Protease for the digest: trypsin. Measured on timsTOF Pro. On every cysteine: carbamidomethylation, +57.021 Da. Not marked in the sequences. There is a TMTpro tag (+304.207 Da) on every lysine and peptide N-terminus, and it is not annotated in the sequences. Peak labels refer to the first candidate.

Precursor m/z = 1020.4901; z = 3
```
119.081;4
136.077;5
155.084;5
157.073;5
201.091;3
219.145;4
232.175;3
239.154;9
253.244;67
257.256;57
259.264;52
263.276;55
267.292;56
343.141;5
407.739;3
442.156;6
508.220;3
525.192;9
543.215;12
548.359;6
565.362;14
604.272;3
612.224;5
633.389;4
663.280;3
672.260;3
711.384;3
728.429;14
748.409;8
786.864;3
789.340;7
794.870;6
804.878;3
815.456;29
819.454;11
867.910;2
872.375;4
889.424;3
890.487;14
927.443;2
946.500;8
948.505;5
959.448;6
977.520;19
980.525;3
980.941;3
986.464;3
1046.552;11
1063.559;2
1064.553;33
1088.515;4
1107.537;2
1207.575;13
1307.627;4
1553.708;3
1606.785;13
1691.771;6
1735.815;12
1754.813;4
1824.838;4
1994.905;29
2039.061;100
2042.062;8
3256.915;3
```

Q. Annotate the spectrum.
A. y2 = 565.36, y3 = 728.43, y4 = 815.46, y5 = 946.50, y7 = 1207.58, b3 = 633.39, b4 = 748.41, b5 = 819.45, b6 = 890.49, b7 = 977.52, b8 = 1064.55, y6-H2O = 1088.52, b8-H2O = 1046.55, b15-H2O = 1735.82, int. PGGDD = 442.16, int. FVTC = 508.22, imm(Y) = 136.08

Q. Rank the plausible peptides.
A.
1. QSLDAASSPGGDDTFVTCMSYNK | near certain

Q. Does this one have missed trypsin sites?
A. Missed sites: 0.